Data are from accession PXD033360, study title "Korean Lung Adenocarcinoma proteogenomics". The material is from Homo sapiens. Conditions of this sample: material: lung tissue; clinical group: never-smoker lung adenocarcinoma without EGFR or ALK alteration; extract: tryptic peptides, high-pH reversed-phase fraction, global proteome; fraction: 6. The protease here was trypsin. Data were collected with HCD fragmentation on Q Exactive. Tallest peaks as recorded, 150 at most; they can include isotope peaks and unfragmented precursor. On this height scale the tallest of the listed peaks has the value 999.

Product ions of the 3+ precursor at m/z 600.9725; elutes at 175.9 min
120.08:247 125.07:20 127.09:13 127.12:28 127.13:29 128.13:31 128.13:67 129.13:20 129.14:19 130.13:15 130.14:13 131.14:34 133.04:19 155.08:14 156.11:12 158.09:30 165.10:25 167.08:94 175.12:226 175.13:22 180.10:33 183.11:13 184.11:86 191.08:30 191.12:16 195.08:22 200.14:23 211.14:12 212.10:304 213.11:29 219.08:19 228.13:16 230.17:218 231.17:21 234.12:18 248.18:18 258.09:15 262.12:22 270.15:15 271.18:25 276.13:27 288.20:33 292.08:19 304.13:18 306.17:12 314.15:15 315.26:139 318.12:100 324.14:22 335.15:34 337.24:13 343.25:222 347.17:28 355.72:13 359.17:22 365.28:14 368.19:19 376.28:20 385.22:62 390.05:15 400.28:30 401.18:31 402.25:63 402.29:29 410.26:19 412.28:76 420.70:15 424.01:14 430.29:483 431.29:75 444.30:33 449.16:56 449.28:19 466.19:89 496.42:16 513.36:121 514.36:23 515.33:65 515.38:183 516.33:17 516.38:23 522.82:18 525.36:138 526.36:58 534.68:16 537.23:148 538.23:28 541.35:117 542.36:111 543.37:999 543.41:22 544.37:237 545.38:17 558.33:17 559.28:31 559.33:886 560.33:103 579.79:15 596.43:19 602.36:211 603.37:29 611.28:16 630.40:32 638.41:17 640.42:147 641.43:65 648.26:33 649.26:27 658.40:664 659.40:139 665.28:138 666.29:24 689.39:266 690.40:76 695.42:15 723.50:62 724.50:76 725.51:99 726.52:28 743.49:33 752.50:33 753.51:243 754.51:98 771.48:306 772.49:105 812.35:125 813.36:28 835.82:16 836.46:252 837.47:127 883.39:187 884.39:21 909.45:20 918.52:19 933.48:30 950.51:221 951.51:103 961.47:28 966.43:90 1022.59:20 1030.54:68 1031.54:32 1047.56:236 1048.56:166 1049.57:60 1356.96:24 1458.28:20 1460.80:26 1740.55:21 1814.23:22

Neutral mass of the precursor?
The calculation (m/z − 1.00728) × 3 returns 1799.896 Da.

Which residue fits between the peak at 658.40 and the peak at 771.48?
It works out to 113.08, which fits leucine or isoleucine (L/I) (residue mass 113.08).

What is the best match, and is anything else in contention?
(+229.16)-ITDVIM(+15.99)AFQAMC(+57.02)R
P(correct): 0.99

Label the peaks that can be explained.
immonium F = 120.08, reporter = 127.12, reporter = 127.13, reporter = 128.13, reporter = 128.13, reporter = 129.13, reporter = 129.14, reporter = 130.13, reporter = 130.14, reporter = 131.14, immonium C(cam) = 133.04, y1-NH3 = 158.09, y1 = 175.12, intact tag = 230.17, intact tag+i = 231.17, a1 = 315.26, y2-NH3 = 318.12, y2 = 335.15, b1 = 343.25, internal AFQ = 347.17, b2 = 444.30, y3-NH3 = 449.16, y3 = 466.19, y4 = 537.23, y4+i = 538.23, b3 = 559.33, b3+i = 560.33, a4 = 630.40, y5-NH3 = 648.26, y5-NH3+i = 649.26, b4 = 658.40, b4+i = 659.40, y5 = 665.28, y5+i = 666.29, a5 = 743.49, b5 = 771.48, b5+i = 772.49, y6 = 812.35, y6+i = 813.36, y7 = 883.39, y7+i = 884.39, b6 = 918.52, y8-CH4SO = 966.43
Probably mixed in: (+229.16)-ISLPLPNFSSLNLR, charge 3, m/z 600.69; its peaks: y2 = 288.20, y3 = 402.25, b2 = 430.29, y4 = 515.33, b3 = 543.37, y5 = 602.36, b4 = 640.42, y6 = 689.39, b5 = 753.51, y7 = 836.46, y8 = 950.51, y9 = 1047.56